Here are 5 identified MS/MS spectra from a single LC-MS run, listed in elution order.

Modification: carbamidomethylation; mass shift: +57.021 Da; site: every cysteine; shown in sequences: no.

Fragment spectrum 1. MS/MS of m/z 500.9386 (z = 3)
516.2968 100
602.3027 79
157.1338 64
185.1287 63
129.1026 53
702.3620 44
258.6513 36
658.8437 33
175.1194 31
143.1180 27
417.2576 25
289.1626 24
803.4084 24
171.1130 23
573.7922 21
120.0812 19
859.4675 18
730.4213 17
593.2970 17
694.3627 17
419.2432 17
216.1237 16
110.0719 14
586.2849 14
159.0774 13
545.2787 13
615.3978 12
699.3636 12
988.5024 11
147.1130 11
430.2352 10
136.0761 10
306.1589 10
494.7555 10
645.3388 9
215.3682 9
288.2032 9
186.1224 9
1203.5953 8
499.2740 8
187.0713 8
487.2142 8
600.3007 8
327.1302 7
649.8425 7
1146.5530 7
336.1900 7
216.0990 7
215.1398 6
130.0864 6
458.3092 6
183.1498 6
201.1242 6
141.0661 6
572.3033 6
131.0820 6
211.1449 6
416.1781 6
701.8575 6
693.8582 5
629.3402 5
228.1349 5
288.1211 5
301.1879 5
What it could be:
1) IALGGTEEDVVKGGR | almost certain, 99%
Formula: C63H109N19O23
Backbone bonds with an ion: 12 of 14
Taxon: Ectocarpus siliculosus
Neutral mass: 1499.794 Da
Stretches of unproven order: none
Fragment matches:
516.2968 100 "unassigned"
602.3027 79 "y12^2"
157.1338 64 "a2"
185.1287 63 "b2"
129.1026 53 "unassigned"
702.3620 44 "unassigned"
258.6513 36 "unassigned"
658.8437 33 "y13^2"
175.1194 31 "y1"
143.1180 27 "unassigned"
417.2576 25 "y4"
289.1626 24 "y3"
803.4084 24 "unassigned"
171.1130 23 "unassigned"
573.7922 21 "y11^2"
120.0812 19 "unassigned"
859.4675 18 "y8"
730.4213 17 "y7"
593.2970 17 "y12-H2O^2"
694.3627 17 "y14^2"
419.2432 17 "unassigned"
216.1237 16 "unassigned"
110.0719 14 "unassigned"
586.2849 14 "unassigned"
159.0774 13 "GT internal"
545.2787 13 "y10^2"
615.3978 12 "y6"
699.3636 12 "unassigned"
988.5024 11 "y9"
147.1130 11 "unassigned"
430.2352 10 "y8^2"
136.0761 10 "unassigned"
306.1589 10 "unassigned"
494.7555 10 "y9^2"
645.3388 9 "unassigned"
215.3682 9 "unassigned"
288.2032 9 "unassigned"
186.1224 9 "KG internal"
1203.5953 8 "y12"
499.2740 8 "unassigned"
187.0713 8 "unassigned"
487.2142 8 "unassigned"
600.3007 8 "unassigned"
327.1302 7 "unassigned"
649.8425 7 "y13-H2O^2"
1146.5530 7 "unassigned"
336.1900 7 "unassigned"
216.0990 7 "GGT internal"
215.1398 6 "unassigned"
130.0864 6 "unassigned"
458.3092 6 "unassigned"
183.1498 6 "unassigned"
201.1242 6 "unassigned"
141.0661 6 "GT-H2O internal"
572.3033 6 "unassigned"
131.0820 6 "GT-CO internal"
211.1449 6 "unassigned"
416.1781 6 "unassigned"
701.8575 6 "unassigned"
693.8582 5 "unassigned"
629.3402 5 "unassigned"
228.1349 5 "unassigned"
288.1211 5 "GTE internal"
301.1879 5 "unassigned"
Probable co-eluting peptide: VAGKDDITGEPLMR (3+), giving b2 (171.11) | b3 (228.13) | y2 (306.16) | y3 (419.24) | y4 (516.30) | b6 (586.28) | y5 (645.34) | b7 (699.36) | y6 (702.36) | y7 (803.41) | y10 (1146.55)

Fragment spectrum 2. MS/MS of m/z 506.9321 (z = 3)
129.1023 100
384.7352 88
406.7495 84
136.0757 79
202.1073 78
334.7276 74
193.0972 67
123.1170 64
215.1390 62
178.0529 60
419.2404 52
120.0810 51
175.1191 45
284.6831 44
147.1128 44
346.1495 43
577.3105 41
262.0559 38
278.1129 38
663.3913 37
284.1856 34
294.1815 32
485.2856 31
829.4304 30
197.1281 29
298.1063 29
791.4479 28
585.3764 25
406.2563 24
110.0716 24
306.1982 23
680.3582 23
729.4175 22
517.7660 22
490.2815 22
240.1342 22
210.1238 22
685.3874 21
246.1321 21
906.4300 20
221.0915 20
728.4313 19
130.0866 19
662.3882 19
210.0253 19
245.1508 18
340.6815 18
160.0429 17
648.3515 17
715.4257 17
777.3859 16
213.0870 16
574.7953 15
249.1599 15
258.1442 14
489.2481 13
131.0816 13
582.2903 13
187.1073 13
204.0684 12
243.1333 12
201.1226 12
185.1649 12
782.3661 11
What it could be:
1) EIIEKEEASAPFR | almost certain, 99%
Formula: C67H107N17O23
Backbone bonds with an ion: 10 of 12
Taxon: Ectocarpus siliculosus
Neutral mass: 1517.774 Da
Stretches of unproven order: E1-I2, P11-F12
Fragment matches:
129.1023 100 "unassigned"
384.7352 88 "unassigned"
406.7495 84 "unassigned"
136.0757 79 "unassigned"
202.1073 78 "unassigned"
334.7276 74 "unassigned"
193.0972 67 "unassigned"
123.1170 64 "unassigned"
215.1390 62 "a2"
178.0529 60 "unassigned"
419.2404 52 "y3"
120.0810 51 "imm. F"
175.1191 45 "y1"
284.6831 44 "unassigned"
147.1128 44 "unassigned"
346.1495 43 "unassigned"
577.3105 41 "y5"
262.0559 38 "unassigned"
278.1129 38 "unassigned"
663.3913 37 "unassigned"
284.1856 34 "unassigned"
294.1815 32 "unassigned"
485.2856 31 "unassigned"
829.4304 30 "unassigned"
197.1281 29 "unassigned"
298.1063 29 "unassigned"
791.4479 28 "unassigned"
585.3764 25 "unassigned"
406.2563 24 "unassigned"
110.0716 24 "unassigned"
306.1982 23 "unassigned"
680.3582 23 "unassigned"
729.4175 22 "unassigned"
517.7660 22 "y9^2"
490.2815 22 "y4"
240.1342 22 "unassigned"
210.1238 22 "y3^2"
685.3874 21 "unassigned"
246.1321 21 "unassigned"
906.4300 20 "y8"
221.0915 20 "unassigned"
728.4313 19 "unassigned"
130.0866 19 "unassigned"
662.3882 19 "unassigned"
210.0253 19 "unassigned"
245.1508 18 "unassigned"
340.6815 18 "unassigned"
160.0429 17 "unassigned"
648.3515 17 "y6"
715.4257 17 "unassigned"
777.3859 16 "y7"
213.0870 16 "unassigned"
574.7953 15 "unassigned"
249.1599 15 "unassigned"
258.1442 14 "unassigned"
489.2481 13 "unassigned"
131.0816 13 "unassigned"
582.2903 13 "y10^2"
187.1073 13 "unassigned"
204.0684 12 "unassigned"
243.1333 12 "b2"
201.1226 12 "unassigned"
185.1649 12 "unassigned"
782.3661 11 "unassigned"

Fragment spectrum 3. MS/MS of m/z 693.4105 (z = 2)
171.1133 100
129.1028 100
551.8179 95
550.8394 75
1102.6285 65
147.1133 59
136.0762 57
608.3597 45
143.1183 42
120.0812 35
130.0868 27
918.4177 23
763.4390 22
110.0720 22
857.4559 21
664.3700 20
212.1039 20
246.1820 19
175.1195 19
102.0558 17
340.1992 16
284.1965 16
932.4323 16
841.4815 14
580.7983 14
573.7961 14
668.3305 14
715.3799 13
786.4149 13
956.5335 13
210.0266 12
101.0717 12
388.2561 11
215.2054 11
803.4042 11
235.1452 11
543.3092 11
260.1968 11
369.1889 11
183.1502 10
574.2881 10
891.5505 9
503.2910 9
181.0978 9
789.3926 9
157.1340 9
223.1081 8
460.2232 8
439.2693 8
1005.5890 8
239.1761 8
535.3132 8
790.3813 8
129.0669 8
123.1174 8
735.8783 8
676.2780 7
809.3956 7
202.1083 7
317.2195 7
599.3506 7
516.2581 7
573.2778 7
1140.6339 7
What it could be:
1) AVLPNKVFEAAVK | almost certain, 99%
Formula: C65H108N16O17
Backbone bonds with an ion: 9 of 12
Taxon: Ectocarpus siliculosus
Neutral mass: 1384.806 Da
Stretches of unproven order: A1-V2, N5-K6, F8-E9
Fragment matches:
171.1133 100 "b2"
129.1028 100 "y1-H2O"
551.8179 95 "y10^2"
550.8394 75 "unassigned"
1102.6285 65 "y10"
147.1133 59 "y1"
136.0762 57 "unassigned"
608.3597 45 "y11^2"
143.1183 42 "a2"
120.0812 35 "imm. F"
130.0868 27 "y1-NH3"
918.4177 23 "unassigned"
763.4390 22 "y7"
110.0720 22 "unassigned"
857.4559 21 "unassigned"
664.3700 20 "y6"
212.1039 20 "PN internal"
246.1820 19 "y2"
175.1195 19 "unassigned"
102.0558 17 "imm. E"
340.1992 16 "PNK internal"
284.1965 16 "b3"
932.4323 16 "unassigned"
841.4815 14 "unassigned"
580.7983 14 "unassigned"
573.7961 14 "unassigned"
668.3305 14 "unassigned"
715.3799 13 "PNKVFE internal"
786.4149 13 "unassigned"
956.5335 13 "unassigned"
210.0266 12 "unassigned"
101.0717 12 "unassigned"
388.2561 11 "y4"
215.2054 11 "unassigned"
803.4042 11 "unassigned"
235.1452 11 "unassigned"
543.3092 11 "y10-NH3^2"
260.1968 11 "unassigned"
369.1889 11 "unassigned"
183.1502 10 "unassigned"
574.2881 10 "unassigned"
891.5505 9 "unassigned"
503.2910 9 "y9^2"
181.0978 9 "unassigned"
789.3926 9 "unassigned"
157.1340 9 "unassigned"
223.1081 8 "unassigned"
460.2232 8 "unassigned"
439.2693 8 "PNKV internal"
1005.5890 8 "unassigned"
239.1761 8 "unassigned"
535.3132 8 "unassigned"
790.3813 8 "unassigned"
129.0669 8 "unassigned"
123.1174 8 "unassigned"
735.8783 8 "unassigned"
676.2780 7 "unassigned"
809.3956 7 "unassigned"
202.1083 7 "unassigned"
317.2195 7 "y3"
599.3506 7 "y11-H2O^2"
516.2581 7 "unassigned"
573.2778 7 "unassigned"
1140.6339 7 "unassigned"

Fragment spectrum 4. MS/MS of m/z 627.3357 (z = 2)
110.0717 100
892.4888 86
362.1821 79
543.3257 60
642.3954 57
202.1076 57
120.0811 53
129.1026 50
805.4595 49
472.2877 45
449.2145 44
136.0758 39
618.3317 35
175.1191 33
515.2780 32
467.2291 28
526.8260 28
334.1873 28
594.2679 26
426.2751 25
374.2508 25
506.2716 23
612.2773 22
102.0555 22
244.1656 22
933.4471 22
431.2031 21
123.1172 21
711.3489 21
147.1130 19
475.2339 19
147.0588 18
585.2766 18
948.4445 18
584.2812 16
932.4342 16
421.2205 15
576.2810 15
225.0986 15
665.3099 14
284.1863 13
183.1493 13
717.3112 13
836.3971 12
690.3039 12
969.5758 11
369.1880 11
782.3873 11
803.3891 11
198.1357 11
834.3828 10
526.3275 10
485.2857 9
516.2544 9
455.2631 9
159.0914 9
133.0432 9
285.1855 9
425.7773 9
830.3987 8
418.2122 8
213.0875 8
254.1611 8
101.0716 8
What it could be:
1) [-17.0265]-QIHSYVAPSLR | almost certain, 99%
Formula: C57H88N16O16
Backbone bonds with an ion: 7 of 10
Taxon: Ectocarpus siliculosus
Neutral mass: 1252.657 Da
Stretches of unproven order: Q1-I2, P8-L10
Fragment matches:
110.0717 100 "imm. H"
892.4888 86 "y8"
362.1821 79 "b3"
543.3257 60 "y5"
642.3954 57 "y6"
202.1076 57 "unassigned"
120.0811 53 "unassigned"
129.1026 50 "unassigned"
805.4595 49 "y7"
472.2877 45 "y4"
449.2145 44 "b4"
136.0758 39 "imm. Y"
618.3317 35 "p-H2O^2"
175.1191 33 "y1"
515.2780 32 "y9^2"
467.2291 28 "unassigned"
526.8260 28 "unassigned"
334.1873 28 "a3"
594.2679 26 "b5-H2O"
426.2751 25 "unassigned"
374.2508 25 "unassigned"
506.2716 23 "y9-H2O^2"
612.2773 22 "b5"
102.0555 22 "unassigned"
244.1656 22 "unassigned"
933.4471 22 "unassigned"
431.2031 21 "b4-H2O"
123.1172 21 "unassigned"
711.3489 21 "b6"
147.1130 19 "unassigned"
475.2339 19 "unassigned"
147.0588 18 "unassigned"
585.2766 18 "unassigned"
948.4445 18 "unassigned"
584.2812 16 "a5"
932.4342 16 "unassigned"
421.2205 15 "a4"
576.2810 15 "unassigned"
225.0986 15 "HS internal"
665.3099 14 "unassigned"
284.1863 13 "unassigned"
183.1493 13 "unassigned"
717.3112 13 "unassigned"
836.3971 12 "unassigned"
690.3039 12 "unassigned"
969.5758 11 "unassigned"
369.1880 11 "unassigned"
782.3873 11 "b7"
803.3891 11 "unassigned"
198.1357 11 "unassigned"
834.3828 10 "unassigned"
526.3275 10 "unassigned"
485.2857 9 "unassigned"
516.2544 9 "unassigned"
455.2631 9 "y4-NH3"
159.0914 9 "unassigned"
133.0432 9 "unassigned"
285.1855 9 "unassigned"
425.7773 9 "unassigned"
830.3987 8 "unassigned"
418.2122 8 "unassigned"
213.0875 8 "unassigned"
254.1611 8 "unassigned"
101.0716 8 "imm. Q"

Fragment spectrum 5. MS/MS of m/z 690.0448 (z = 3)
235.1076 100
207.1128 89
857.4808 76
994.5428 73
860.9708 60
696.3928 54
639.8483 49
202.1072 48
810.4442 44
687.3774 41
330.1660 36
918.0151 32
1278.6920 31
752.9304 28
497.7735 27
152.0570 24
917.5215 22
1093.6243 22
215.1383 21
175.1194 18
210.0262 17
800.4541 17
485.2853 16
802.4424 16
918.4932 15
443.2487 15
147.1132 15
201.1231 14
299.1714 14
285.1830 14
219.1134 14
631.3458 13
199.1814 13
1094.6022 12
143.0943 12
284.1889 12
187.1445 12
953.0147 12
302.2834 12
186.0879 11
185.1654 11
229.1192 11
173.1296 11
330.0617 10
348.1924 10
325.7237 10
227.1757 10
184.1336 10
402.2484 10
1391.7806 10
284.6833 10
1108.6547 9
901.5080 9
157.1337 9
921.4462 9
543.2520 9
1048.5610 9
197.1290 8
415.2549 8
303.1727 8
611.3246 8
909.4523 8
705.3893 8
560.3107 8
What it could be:
1) YALTDIIGQVHGIGVENLR | almost certain, 99%
Formula: C92H150N26O28
Backbone bonds with an ion: 14 of 18
Taxon: Ectocarpus siliculosus
Neutral mass: 2067.113 Da
Stretches of unproven order: G8-Q9, G14-E16, N17-L18
Fragment matches:
235.1076 100 "b2"
207.1128 89 "a2"
857.4808 76 "y8"
994.5428 73 "y9"
860.9708 60 "y16^2"
696.3928 54 "y13^2"
639.8483 49 "y12^2"
202.1072 48 "unassigned"
810.4442 44 "y15^2"
687.3774 41 "y6"
330.1660 36 "LTD internal"
918.0151 32 "y17^2 13C"
1278.6920 31 "y12"
752.9304 28 "y14^2"
497.7735 27 "y9^2"
152.0570 24 "unassigned"
917.5215 22 "y17^2"
1093.6243 22 "y10"
215.1383 21 "LT internal"
175.1194 18 "y1"
210.0262 17 "unassigned"
800.4541 17 "y7"
485.2853 16 "unassigned"
802.4424 16 "unassigned"
918.4932 15 "unassigned"
443.2487 15 "LTDI internal"
147.1132 15 "unassigned"
201.1231 14 "DI-CO internal"
299.1714 14 "IGQ internal"
285.1830 14 "unassigned"
219.1134 14 "unassigned"
631.3458 13 "y12-NH3^2"
199.1814 13 "II-CO internal"
1094.6022 12 "unassigned"
143.0943 12 "unassigned"
284.1889 12 "unassigned"
187.1445 12 "LT-CO internal"
953.0147 12 "y18^2"
302.2834 12 "unassigned"
186.0879 11 "GQ internal"
185.1654 11 "unassigned"
229.1192 11 "DI internal"
173.1296 11 "unassigned"
330.0617 10 "unassigned"
348.1924 10 "b3"
325.7237 10 "unassigned"
227.1757 10 "II internal"
184.1336 10 "unassigned"
402.2484 10 "y3"
1391.7806 10 "y13"
284.6833 10 "unassigned"
1108.6547 9 "unassigned"
901.5080 9 "unassigned"
157.1337 9 "unassigned"
921.4462 9 "unassigned"
543.2520 9 "unassigned"
1048.5610 9 "unassigned"
197.1290 8 "LT-H2O internal"
415.2549 8 "unassigned"
303.1727 8 "unassigned"
611.3246 8 "unassigned"
909.4523 8 "unassigned"
705.3893 8 "unassigned"
560.3107 8 "unassigned"

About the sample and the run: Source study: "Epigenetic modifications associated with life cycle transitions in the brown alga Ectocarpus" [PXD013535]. The sample under study is from Ectocarpus siliculosus. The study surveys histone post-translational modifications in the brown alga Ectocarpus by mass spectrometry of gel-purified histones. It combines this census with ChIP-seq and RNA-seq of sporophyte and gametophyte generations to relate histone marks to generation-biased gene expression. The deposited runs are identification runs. Sample conditions: strain: Ec32; material: histones from isolated nuclei; extract: acid-extracted histones, SDS-PAGE gel band, protease digest. The proteins were cleaved with trypsin. Instrument and fragmentation method: Q Exactive HF-X, HCD.